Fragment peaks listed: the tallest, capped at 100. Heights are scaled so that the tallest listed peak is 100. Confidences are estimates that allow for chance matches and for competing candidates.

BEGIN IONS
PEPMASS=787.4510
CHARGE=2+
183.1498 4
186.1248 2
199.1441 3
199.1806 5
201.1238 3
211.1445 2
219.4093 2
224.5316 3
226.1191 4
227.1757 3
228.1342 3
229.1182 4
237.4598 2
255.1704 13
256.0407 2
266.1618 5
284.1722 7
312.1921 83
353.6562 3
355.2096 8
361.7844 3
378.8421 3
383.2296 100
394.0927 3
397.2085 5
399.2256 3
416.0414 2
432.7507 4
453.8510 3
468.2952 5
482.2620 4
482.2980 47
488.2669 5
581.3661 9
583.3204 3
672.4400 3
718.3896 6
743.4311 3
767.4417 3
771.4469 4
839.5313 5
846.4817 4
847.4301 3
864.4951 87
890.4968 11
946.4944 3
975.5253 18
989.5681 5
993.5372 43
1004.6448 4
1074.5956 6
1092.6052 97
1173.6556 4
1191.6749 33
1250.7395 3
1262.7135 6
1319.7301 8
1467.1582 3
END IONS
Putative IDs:
* (fo)-LLGAVVEPLADIAHK - 0.90
Modifications: formylation on the N-terminus
Elemental formula: C72H120N18O21
Calculated monoisotopic mass: 1572.8875 Da
Precursor error: -0.1 ppm
Matched intensity: 87%
Cleavages seen: 11 of 14
From protein: Acetyl-CoA carboxylase (ACC1, Q00955)
Position in protein: 899-913
Protein's organism: Saccharomyces cerevisiae
Neutral mass: 1572.887 Da
Explained peaks: 284.1722 y2, 355.2096 y3, 468.2952 y4, 583.3204 y5, 767.4417 y7, 864.4951 y8, 432.7507 y8++, 993.5372 y9, 1092.6052 y10, 1191.6749 y11, 1262.7135 y12, 1319.7301 y13, 255.1704 b2, 312.1921 b3, 383.2296 b4, 482.2980 b5, 581.3661 b6, 266.1618 y2-H2O, 846.4817 y8-H2O, 975.5253 y9-H2O, 488.2669 y9-H2O++, 1074.5956 y10-H2O, 1173.6556 y11-H2O, 227.1757 a2, 183.1498 internal PL-CO, 199.1441 internal VV, 201.1238 internal VE-CO, 211.1445 internal PL, 228.1342 internal GAV, 229.1182 internal VE, 397.2085 internal PLAD, 399.2256 internal AVVE

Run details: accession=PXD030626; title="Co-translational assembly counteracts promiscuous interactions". The sample was prepared from Saccharomyces cerevisiae. Experimental condition: material: affinity pull-down eluate. Digested with trypsin. Instrument for these spectra: Orbitrap Fusion Lumos. The peak lists were processed by MaxQuant, which moves fragments of known charge to their 1+ m/z.